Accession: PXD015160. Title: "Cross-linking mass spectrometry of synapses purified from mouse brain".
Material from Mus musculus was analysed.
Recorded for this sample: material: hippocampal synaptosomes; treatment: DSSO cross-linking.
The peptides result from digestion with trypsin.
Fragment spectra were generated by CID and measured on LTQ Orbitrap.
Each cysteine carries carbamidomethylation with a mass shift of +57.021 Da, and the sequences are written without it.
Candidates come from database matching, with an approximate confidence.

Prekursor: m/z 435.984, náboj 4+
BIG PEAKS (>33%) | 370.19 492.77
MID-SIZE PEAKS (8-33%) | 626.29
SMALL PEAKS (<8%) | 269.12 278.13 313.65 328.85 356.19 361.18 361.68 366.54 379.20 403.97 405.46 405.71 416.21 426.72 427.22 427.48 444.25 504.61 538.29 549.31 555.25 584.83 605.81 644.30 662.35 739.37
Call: GATGASQALPPVEHHIR, 0.90
PTMs: none
Formula: C75H121N25O23
Matched intensity: 64%
Cleavages seen: 6 of 16
Organism: Mus musculus
Observed mass: 1739.907 Da
Residues whose order the peaks leave open: G1-A2, G4-Q7, P11-R17
Explained peaks:
| m/z | ion |
|---|---|
| 269.12 | b4-18 |
| 328.85 | y8^3+ |
| 366.54 | y9^3+ |
| 403.97 | y15^4+ |
| 444.25 | y7^2+ |
| 492.77 | y8^2+ |
| 504.61 | y14^3+ |
| 538.29 | y15^3+ |
| 549.31 | y9^2+ |
| 555.25 | b7-18 |
| 584.83 | y10^2+ |
| 626.29 | b8-18 |
| 644.30 | b8 |
| 739.37 | b9-18 |